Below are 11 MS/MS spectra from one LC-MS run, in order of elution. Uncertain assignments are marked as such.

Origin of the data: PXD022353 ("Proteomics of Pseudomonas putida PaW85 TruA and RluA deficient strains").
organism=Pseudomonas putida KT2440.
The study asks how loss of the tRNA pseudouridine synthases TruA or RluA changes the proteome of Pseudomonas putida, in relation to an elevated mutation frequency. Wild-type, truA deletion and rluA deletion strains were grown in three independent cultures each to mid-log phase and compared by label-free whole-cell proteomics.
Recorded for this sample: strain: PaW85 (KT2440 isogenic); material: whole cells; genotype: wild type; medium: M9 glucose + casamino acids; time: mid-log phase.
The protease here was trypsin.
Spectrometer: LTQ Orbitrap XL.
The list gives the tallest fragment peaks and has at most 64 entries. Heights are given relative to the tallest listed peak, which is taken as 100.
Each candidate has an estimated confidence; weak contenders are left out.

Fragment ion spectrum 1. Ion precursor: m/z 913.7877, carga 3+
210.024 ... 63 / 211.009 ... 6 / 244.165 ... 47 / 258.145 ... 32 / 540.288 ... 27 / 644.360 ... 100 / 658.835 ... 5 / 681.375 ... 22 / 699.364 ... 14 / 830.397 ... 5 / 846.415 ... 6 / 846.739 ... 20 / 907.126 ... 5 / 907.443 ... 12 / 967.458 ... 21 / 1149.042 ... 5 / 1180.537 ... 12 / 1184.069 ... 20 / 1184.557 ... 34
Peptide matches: {"SLGIAADFHEKHDVHIHMPEGATPK as its M+2 isotope": "90%"}
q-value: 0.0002 | Source protein: Lon protease (lon-II, Q88KI8) | Order not fixed by the main ion series: S1-L2, A5-D13, V14-I16, P19-T23, P24-K25
Assignments: y2 at 244.165 | y7 at 699.364 | y8 at 830.397 | y9 at 967.458 | y12^2 at 658.835 | y21^2 at 1184.069 | y23^3 at 846.415 | b3 at 258.145 | prec-H2O^3 at 907.126 | prec-NH3^3 at 907.443

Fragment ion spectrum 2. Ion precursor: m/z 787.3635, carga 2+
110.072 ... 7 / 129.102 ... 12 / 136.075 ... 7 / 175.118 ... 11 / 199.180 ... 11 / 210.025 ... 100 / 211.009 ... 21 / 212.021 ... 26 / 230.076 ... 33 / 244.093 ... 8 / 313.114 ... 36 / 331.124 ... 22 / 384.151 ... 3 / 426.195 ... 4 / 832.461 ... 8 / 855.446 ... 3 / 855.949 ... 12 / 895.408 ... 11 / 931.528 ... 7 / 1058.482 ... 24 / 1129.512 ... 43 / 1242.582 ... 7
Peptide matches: {"NDTIAYDSTTGTWK as its M+1 isotope": "90%"}
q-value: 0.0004 | Source protein: LPS-assembly protein LptD (lptD, A5VXJ8) | Order not fixed by the main ion series: N1-D2, D7-K14
Assignments: y8 at 895.408 | y9 at 1058.482 | y10 at 1129.512 | y11 at 1242.582 | b2 at 230.076 | b3 at 331.124 | y1-H2O at 129.102 | b3-H2O at 313.114 | b4-H2O at 426.195 | imm. Y at 136.075

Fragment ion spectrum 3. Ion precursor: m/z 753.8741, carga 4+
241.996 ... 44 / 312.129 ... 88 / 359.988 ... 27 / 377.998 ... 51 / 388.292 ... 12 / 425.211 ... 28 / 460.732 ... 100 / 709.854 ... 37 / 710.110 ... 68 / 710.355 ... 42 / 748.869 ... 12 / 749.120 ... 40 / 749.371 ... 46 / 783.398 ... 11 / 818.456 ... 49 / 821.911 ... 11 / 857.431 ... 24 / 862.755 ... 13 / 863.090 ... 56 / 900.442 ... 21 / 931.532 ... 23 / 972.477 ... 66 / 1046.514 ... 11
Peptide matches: {"SSHLTSIGHFTEAGTDETAHLSLDDLKK as its M+2 isotope": "90%"}
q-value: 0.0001 | Source protein: DNA helicase-related protein (PP_3691, Q88GN0) | Order not fixed by the main ion series: T5-G8, T11-E12, G14-H20, S22-D25, L26-K28
Assignments: y3 at 388.292 | y7 at 818.456 | y8 at 931.532 | y15^2 at 821.911 | y16^2 at 857.431 | y18^2 at 972.477 | y24^3 at 862.755 | y25^3 at 900.442 | y26^4 at 709.854 | b3 at 312.129 | b4 at 425.211 | b8 at 783.398 | b9^2 at 460.732 | prec-H2O^4 at 748.869 | prec-NH3^4 at 749.120 | y26^4 iso1 at 710.110 | y26^4 iso2 at 710.355 | prec-NH3^4 iso1 at 749.371 | y24^3 iso1 at 863.090

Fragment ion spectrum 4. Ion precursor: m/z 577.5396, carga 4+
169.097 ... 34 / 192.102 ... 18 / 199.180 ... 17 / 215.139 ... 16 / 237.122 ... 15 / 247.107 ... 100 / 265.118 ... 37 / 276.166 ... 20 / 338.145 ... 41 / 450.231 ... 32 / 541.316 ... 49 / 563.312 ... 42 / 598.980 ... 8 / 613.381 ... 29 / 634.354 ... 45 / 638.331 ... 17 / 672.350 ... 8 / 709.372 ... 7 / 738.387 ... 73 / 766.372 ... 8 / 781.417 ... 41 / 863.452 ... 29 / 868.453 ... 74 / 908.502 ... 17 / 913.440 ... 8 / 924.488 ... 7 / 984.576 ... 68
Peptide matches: {"EYTTQEHLVSLHSFALTSSR as its M+1 isotope": "90%"}
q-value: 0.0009 | Source protein: Uncharacterized protein (PP_0695, Q88Q03) | Order not fixed by the main ion series: E1-T3, T4-H12, T17-R20
Assignments: y4 at 450.231 | y5 at 563.312 | y6 at 634.354 | y7 at 781.417 | y8 at 868.453 | y17^3 at 638.331 | a2 at 265.118

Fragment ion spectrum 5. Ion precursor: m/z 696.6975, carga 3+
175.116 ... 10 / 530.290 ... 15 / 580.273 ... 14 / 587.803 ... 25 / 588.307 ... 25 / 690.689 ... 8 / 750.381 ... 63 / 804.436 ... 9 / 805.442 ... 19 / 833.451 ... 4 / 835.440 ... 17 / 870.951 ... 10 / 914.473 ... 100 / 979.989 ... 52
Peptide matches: {"KMSAGIPLDDSDRAGWLVR as its M+1 isotope": "90%"}
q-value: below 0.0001 | Source protein: Gluconokinase (gnuK, Q88HE4) | Order not fixed by the main ion series: G5-I6, P7-D9, S11-V18
Assignments: y1 at 175.116 | y9^2 at 530.290 | y10^2 at 587.803 | y13^2 at 750.381 | y15^2 at 835.440 | y16^2 at 870.951 | y17^2 at 914.473 | y18^2 at 979.989 | b6 at 588.307 | prec-NH3^3 at 690.689

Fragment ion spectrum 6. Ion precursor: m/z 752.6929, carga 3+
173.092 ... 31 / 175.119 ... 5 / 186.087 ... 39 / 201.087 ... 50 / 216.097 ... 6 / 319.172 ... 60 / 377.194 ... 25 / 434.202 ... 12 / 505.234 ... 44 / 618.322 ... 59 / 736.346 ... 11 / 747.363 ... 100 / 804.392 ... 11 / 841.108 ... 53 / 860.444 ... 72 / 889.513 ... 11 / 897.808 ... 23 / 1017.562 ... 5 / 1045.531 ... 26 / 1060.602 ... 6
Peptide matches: {"GQFKDDLYDGAGQLELADGSR as its M+1 isotope": "99%"}
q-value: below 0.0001 | Source protein: MORN domain protein (PP_0551, Q88QE3) | Order not fixed by the main ion series: G1-Q2, F3-L7, Y8-A11, G12-Q13, G19-S20
Assignments: y1 at 175.119 | y3 at 319.172 | y4 at 434.202 | y5 at 505.234 | y6 at 618.322 | y7 at 747.363 | y8 at 860.444 | y10 at 1045.531 | b2 at 186.087 | b7 at 804.392

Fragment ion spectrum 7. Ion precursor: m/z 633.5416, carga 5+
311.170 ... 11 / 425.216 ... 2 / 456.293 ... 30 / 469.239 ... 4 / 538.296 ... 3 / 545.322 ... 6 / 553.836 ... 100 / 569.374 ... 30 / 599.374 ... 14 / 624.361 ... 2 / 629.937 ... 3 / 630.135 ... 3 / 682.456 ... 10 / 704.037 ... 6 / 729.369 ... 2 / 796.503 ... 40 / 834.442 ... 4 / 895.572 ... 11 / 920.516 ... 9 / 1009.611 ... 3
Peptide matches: {"QILEASGQKVPESKPIFEFNPSHPLIEK as its M+1 isotope": "60%"}
Assignments: y5 at 599.374 | y8 at 920.516 | y12^2 at 729.369 | y14^2 at 834.442 | b5-NH3 at 538.296 | prec-NH3^5 at 629.937 | prec-NH3^5 iso1 at 630.135

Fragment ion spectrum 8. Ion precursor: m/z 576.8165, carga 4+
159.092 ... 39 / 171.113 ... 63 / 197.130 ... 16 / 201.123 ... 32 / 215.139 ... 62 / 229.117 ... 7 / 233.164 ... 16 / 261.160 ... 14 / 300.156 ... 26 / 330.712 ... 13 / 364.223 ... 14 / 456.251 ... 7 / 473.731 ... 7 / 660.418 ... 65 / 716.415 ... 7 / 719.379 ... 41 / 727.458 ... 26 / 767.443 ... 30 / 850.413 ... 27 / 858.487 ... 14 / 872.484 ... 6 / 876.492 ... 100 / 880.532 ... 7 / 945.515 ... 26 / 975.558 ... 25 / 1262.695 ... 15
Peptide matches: {"AVELGVDDKITWVTDFRPIK as its M+2 isotope": "90%"}
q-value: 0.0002 | Source protein: Mannosyltransferase (PP_1780, Q88LZ6) | Order not fixed by the main ion series: A1-V2, G5-I10, T11-W12, T14-D15, F16-I19
Assignments: y5 at 660.418 | y5^2 at 330.712 | y7 at 876.492 | y8 at 975.558 | y10 at 1262.695 | y16^2 at 945.515 | b2 at 171.113 | b3 at 300.156 | b19^3 at 719.379 | y7-H2O at 858.487 | int(IT-H2O) at 197.130 | int(VT) at 201.123 | int(IT) at 215.139 | int(VE) at 229.117 | imm. W at 159.092

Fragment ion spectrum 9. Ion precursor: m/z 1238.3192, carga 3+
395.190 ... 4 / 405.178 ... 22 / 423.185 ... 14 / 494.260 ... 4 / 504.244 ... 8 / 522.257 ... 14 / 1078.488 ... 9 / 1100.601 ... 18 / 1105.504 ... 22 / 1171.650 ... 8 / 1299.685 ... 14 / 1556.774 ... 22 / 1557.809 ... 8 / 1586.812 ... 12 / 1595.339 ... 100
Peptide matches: {"ATSYVPGSIASITHKVDVNTLEQGAASALQLNEIGR as its M+2 isotope": "60%"}
Assignments: y10 at 1100.601 | y11 at 1171.650 | y13 at 1299.685 | y15 at 1556.774 | y31^2 at 1595.339 | b4 at 423.185 | b5 at 522.257 | y31-NH3^2 at 1586.812 | b4-H2O at 405.178 | b5-H2O at 504.244 | a4 at 395.190 | a5 at 494.260

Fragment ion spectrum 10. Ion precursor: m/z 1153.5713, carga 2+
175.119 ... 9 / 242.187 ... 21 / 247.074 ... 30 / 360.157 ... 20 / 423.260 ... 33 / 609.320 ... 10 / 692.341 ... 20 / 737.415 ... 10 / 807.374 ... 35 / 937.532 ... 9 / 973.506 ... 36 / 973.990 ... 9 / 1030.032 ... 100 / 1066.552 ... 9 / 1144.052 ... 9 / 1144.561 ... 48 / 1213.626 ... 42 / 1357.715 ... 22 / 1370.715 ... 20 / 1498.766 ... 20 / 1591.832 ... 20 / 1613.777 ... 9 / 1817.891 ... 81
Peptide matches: {"MDLKGFDEGVFESIKADYLK as its M+1 isotope": "99%"}
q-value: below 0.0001 | Source protein: Sulfate adenylyltransferase subunit 1 (cysNC, Q88NA8) | Order not fixed by the main ion series: M1-D2, G5-F6, E8-V10, S13-I14, A16-D17, Y18-K20
Assignments: y3 at 423.260 | y5 at 609.320 | y6 at 737.415 | y8 at 937.532 | y9 at 1066.552 | y10 at 1213.626 | y13 at 1498.766 | y14 at 1613.777 | y16 at 1817.891 | y17^2 at 973.506 | y18^2 at 1030.032 | b2 at 247.074 | b3 at 360.157 | b6 at 692.341 | b7 at 807.374 | y2-H2O at 242.187 | prec-H2O^2 at 1144.052 | prec-NH3^2 at 1144.561

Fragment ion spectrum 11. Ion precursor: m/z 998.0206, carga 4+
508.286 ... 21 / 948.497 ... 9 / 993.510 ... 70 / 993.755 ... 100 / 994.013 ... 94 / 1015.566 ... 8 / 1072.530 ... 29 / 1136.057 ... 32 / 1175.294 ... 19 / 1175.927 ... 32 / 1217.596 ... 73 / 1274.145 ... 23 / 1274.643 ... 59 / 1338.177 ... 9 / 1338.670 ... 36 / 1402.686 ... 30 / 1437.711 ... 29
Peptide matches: {"QAHQPVILGAVAQQLYQAMSLRGEGGKDFSAIVEGYR as its M+1 isotope": "60%"}
Assignments: y21^2 at 1136.057 | y22^2 at 1217.596 | y23^2 at 1274.145 | y24^2 at 1338.177 | y26^2 at 1437.711 | y33^3 at 1175.294 | b10 at 1015.566 | b10^2 at 508.286 | prec-NH3^4 at 993.510 | prec-NH3^4 iso1 at 993.755 | prec-NH3^4 iso2 at 994.013 | y23^2 iso1 at 1274.643 | y24^2 iso1 at 1338.670